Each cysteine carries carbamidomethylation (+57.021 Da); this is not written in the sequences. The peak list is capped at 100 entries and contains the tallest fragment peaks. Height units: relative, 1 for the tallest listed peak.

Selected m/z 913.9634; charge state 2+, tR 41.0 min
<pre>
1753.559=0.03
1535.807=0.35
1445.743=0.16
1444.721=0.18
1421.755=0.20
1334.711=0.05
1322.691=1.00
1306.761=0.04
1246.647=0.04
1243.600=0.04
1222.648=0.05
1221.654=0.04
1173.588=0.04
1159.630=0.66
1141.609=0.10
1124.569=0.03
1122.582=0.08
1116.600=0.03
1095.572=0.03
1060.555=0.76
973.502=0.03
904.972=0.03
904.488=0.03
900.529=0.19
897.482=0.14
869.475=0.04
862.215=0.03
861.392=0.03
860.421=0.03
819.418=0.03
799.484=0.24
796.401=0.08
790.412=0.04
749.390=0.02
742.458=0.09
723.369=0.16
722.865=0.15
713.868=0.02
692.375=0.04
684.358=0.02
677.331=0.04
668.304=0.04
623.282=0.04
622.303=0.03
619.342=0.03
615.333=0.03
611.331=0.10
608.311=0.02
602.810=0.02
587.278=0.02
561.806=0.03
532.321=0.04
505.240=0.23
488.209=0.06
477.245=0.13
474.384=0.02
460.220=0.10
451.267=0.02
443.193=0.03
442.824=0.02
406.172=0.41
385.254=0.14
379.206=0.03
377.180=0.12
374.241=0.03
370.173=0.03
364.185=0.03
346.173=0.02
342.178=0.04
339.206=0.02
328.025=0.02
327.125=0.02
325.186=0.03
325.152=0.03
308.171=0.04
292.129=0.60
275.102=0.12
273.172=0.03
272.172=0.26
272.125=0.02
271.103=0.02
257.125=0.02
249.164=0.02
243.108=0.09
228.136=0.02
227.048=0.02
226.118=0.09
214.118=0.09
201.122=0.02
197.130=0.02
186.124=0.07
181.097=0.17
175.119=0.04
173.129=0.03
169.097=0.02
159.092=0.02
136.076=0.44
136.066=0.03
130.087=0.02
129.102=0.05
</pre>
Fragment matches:
m/z 1322.69: y11
m/z 1060.56: y9
m/z 1159.63: y10
m/z 292.13: b2
m/z 136.08: imm Y
m/z 406.17: b3
m/z 1535.81: y13
m/z 272.17: y2
m/z 799.48: y7
m/z 505.24: b4
m/z 1421.76: y12
m/z 900.53: y8
m/z 385.25: y3
m/z 477.25: a4
m/z 275.10: b2-NH3
m/z 377.18: NVY internal
m/z 1141.61: y10-H2O
m/z 742.46: y6
m/z 243.11: QN internal
m/z 214.12: NV internal
m/z 186.12: NV-CO internal
m/z 488.21: b4-NH3
m/z 342.18: QNV internal
m/z 175.12: y1
m/z 532.32: y4
m/z 668.30: b5
m/z 374.24: LFL internal
Likeliest peptide: YQNVYVCTGPLFLPR
ID confidence: 0.99
Chemical formula: C85H127N21O22S
Precursor mass error: -3.4 ppm
From protein: Endonuclease G, mitochondrial (ENDOG, Q14249)
Location: 190-204
Measured neutral mass: 1825.912 Da
Residues whose order the peaks leave open: Y1-Q2, P10-L11

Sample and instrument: Organism: Homo sapiens. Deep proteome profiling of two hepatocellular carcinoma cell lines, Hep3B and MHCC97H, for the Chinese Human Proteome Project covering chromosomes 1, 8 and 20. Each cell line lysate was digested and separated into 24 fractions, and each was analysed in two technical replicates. Sample conditions: run type: fraction series; strain: Hep3B; material: cells; health: hepatocellular carcinoma; method: Q Exactive, data-dependent LC-MS/MS; fraction: fraction 16. Fragmentation by HCD.